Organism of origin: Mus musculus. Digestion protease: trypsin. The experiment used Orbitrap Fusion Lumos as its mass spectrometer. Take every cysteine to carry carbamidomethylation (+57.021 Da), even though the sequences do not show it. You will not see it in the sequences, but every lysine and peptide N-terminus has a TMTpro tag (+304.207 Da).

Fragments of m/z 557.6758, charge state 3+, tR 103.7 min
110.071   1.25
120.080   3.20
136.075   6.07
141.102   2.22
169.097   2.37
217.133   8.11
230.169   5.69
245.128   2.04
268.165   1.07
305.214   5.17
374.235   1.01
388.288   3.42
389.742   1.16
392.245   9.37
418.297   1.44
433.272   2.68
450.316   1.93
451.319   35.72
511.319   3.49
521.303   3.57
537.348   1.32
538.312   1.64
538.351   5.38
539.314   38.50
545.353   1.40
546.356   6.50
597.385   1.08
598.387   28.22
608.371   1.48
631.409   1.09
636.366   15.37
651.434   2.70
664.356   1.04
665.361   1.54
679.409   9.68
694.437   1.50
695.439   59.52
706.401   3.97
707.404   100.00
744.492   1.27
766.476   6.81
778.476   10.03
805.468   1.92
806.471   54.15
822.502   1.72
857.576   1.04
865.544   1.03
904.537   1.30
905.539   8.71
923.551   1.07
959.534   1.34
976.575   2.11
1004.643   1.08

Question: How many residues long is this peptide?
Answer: Its length is 10 residues.

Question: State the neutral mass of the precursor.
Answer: In daltons, 1670.006, from (m/z − 1.00728) × 3.

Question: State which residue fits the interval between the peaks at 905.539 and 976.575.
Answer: Taking the difference yields 71.036, in agreement with alanine (A), residue mass 71.037.

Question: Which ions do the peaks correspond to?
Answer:
m/z 451.319: y1+
m/z 598.387: y2+
m/z 695.439: y3+
m/z 766.476: y4+
m/z 865.544: y5+
m/z 433.272: y5++
m/z 392.245: b1+
m/z 539.314: b2+
m/z 636.366: b3+
m/z 707.404: b4+
m/z 806.471: b5+
m/z 905.539: b6+
m/z 976.575: b7+
m/z 521.303: b2-H2O+
m/z 511.319: a2+
m/z 608.371: a3+
m/z 679.409: a4+
m/z 778.476: a5+
m/z 141.102: int(PA-CO)
m/z 169.097: int(PA)
m/z 217.133: int(FP-CO)
m/z 245.128: int(FP)
m/z 268.165: int(PAV)
m/z 120.080: immonium F
m/z 305.214: cleaved tag

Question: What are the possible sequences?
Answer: SFPAVVAPFK - very strong, 99%

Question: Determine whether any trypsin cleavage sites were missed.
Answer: No.